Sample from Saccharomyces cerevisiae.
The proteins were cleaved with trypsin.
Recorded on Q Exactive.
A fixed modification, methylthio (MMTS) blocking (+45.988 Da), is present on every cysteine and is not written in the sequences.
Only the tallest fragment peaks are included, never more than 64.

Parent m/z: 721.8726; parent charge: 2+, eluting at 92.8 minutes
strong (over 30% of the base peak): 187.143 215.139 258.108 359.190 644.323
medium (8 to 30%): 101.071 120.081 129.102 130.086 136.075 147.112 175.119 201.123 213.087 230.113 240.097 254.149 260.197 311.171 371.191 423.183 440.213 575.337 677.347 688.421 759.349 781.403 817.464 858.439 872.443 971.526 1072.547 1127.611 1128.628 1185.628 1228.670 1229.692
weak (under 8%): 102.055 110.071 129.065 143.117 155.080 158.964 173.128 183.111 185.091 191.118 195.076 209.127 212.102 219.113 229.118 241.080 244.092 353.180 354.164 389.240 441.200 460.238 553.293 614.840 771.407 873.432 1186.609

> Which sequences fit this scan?
QEISLIDPSTPDK
Posterior probability: 0.99
Close rivals: nothing close

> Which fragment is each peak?
a1 = 101.071, imm(E) = 102.055, y1-H2O = 129.102, y1-NH3 = 130.086, y1 = 147.112, int IS-CO = 173.128, int IS-H2O = 183.111, int PS = 185.091, int IS = 201.123, int DP = 213.087, int ID = 229.118, a2 = 230.113, b2-H2O = 240.097, b2-NH3 = 241.080, b2 = 258.108, b3-H2O = 353.180, b3-NH3 = 354.164, y3 = 359.190, b3 = 371.191, b4-H2O = 440.213, b4-NH3 = 441.200, y4 = 460.238, b5-H2O = 553.293, y6 = 644.323, y7 = 759.349, b7-H2O = 781.403, y10 = 1072.547, y11 = 1185.628

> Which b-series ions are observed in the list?
b2 and b3.

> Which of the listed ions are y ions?
y1, y3, y4, y6, y7, y10 and y11.

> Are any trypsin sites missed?
The peptide contains none.

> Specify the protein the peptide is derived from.
Translation initiation factor eIF2B subunit delta (GCD2, P12754), residues 349 to 361.